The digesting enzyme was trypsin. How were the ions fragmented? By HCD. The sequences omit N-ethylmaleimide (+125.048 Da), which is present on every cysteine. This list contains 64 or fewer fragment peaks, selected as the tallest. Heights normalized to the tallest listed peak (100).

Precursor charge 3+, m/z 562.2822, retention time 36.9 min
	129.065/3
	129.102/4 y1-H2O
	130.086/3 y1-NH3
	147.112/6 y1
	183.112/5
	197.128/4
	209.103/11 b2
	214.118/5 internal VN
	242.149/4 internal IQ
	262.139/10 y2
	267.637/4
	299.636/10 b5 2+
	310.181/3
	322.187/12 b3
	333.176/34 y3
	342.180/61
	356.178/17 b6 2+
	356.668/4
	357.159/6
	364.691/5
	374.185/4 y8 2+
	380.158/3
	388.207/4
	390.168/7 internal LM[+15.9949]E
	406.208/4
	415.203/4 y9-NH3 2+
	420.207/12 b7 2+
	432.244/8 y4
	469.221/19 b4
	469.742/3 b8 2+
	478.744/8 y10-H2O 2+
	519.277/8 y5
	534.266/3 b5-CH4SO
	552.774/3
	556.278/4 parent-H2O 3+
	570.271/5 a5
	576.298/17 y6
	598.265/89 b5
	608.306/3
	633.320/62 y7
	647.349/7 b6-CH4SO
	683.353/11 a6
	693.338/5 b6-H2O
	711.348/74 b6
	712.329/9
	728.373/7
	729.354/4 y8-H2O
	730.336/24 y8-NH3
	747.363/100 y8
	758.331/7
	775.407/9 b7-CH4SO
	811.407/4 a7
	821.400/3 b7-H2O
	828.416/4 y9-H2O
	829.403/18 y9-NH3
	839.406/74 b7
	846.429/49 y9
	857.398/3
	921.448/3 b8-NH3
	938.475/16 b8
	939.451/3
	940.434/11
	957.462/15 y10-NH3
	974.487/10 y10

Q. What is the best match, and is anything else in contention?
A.
#1 AHLM[+15.9949]EIQVNGGSVADK (0.99)